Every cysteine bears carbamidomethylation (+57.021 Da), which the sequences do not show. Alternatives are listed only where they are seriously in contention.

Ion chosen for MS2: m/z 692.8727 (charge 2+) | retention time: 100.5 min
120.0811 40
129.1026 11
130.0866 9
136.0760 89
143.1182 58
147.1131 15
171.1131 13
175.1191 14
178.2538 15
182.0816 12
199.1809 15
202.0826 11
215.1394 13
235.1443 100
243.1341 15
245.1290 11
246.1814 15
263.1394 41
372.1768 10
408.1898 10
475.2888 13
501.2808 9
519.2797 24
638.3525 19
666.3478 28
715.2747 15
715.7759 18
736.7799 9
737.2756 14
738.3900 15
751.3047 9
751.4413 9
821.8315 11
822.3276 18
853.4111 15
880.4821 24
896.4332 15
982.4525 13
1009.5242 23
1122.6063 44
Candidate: YVLEELYNLTK
Confidence: secure, 99%
Chemical formula: C65H101N13O20
Error: +1.6 ppm
Backbone bonds with an ion: 7 of 10
Precursor neutral mass: 1383.731 Da
Order not shown by the fragments: Y1-V2, N8-T10
What each peak is: a2 at 235.1443; immonium Y at 136.0760; y9 at 1122.6063; b2 at 263.1394; y7 at 880.4821; y8 at 1009.5242; y5 at 638.3525; LE internal at 243.1341; y1 at 147.1131; LT internal at 215.1394; y4 at 475.2888; y1-H2O at 129.1026; b2-H2O at 245.1290; LEE internal at 372.1768; y1-NH3 at 130.0866; y6 at 751.4413

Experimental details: organism=Moorella thermoacetica ATCC 39073. Sample conditions: strain: ATCC 39073. The protease used was trypsin. Acquisition: HCD on Orbitrap Fusion Lumos.